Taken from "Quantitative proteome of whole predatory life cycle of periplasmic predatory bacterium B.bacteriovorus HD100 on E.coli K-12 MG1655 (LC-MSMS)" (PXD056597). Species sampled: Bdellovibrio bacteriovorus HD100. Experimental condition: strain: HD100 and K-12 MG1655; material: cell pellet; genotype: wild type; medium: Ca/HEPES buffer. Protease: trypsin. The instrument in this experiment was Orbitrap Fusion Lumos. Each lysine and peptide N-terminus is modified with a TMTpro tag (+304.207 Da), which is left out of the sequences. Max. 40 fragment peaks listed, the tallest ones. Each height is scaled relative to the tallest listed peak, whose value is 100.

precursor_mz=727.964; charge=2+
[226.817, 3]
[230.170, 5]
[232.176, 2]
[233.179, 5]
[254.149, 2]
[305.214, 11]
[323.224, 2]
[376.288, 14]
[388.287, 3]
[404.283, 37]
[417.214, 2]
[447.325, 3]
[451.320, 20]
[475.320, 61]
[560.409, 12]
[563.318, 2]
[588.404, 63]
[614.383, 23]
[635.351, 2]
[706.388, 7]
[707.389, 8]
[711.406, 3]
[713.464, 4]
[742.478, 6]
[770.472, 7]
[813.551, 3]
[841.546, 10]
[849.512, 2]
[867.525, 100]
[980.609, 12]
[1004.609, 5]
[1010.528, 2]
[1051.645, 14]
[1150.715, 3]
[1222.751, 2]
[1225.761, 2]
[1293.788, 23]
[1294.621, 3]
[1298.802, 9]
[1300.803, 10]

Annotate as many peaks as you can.
451.320  y1
614.383  y2
770.472  y4
867.525  y5
980.609  y6
1051.645  y7
404.283  b1
475.320  b2
588.404  b3
742.478  b5
841.546  b6
1004.609  b7
376.288  a1
447.325  a2
560.409  a3
813.551  a6
254.149  internal PGV
417.214  internal PGVY
305.214  whole tag

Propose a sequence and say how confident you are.
VALPGVYK
P(correct): 99%